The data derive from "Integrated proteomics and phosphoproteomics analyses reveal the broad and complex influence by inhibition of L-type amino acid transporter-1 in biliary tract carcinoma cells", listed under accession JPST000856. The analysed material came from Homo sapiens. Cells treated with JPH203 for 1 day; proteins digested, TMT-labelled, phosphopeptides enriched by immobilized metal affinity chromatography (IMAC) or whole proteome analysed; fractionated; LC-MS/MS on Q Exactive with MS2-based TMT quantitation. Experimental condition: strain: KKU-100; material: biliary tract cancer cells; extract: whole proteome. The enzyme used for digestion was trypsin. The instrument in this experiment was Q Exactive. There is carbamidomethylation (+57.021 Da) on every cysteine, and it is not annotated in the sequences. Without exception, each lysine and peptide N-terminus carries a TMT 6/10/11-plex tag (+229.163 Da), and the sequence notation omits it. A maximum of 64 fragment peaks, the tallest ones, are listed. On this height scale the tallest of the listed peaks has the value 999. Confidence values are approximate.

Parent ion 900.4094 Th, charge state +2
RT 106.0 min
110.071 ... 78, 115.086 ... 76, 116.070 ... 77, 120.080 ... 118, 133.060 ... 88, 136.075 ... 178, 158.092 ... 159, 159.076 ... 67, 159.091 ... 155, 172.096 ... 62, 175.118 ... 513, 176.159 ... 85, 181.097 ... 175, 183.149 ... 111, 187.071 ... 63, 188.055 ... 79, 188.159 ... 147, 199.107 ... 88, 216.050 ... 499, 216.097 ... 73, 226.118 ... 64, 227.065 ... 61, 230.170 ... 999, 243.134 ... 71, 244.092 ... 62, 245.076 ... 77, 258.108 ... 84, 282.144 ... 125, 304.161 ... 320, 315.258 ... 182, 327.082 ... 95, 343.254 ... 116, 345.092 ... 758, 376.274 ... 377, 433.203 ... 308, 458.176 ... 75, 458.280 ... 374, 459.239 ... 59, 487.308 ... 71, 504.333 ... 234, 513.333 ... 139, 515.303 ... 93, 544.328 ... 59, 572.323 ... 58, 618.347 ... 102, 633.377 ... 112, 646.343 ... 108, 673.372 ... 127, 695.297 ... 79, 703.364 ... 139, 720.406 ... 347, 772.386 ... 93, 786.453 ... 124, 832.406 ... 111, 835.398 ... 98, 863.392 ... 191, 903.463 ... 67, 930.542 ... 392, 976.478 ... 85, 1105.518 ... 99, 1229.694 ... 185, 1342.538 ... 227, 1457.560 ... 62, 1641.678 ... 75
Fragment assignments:
F immonium: 120.080
y1-NH3+: 158.092
y1+: 175.118
intact tag: 230.170
y2+: 304.161
a1+: 315.258
b1+: 343.254
y3+: 433.203
b2+: 458.280
a3+: 487.308
b3+: 515.303
a4+: 618.347
b4+: 646.343
y5+: 695.297
b5+: 703.364
a6+: 835.398
b6+: 863.392
b7+: 976.478
b8+: 1105.518
y11+: 1342.538
y12+: 1457.560
Matches:
1. LDGMGCLEFDEER - firm, 99%
PTMs: only the fixed ones
Calculated mass: 1798.8069 Da
Mass error: -1.5 ppm
Protein: Core-binding factor subunit beta (CBFB, Q13951)
Location: 119-131
Organism: Homo sapiens
Precursor neutral mass: 1798.804 Da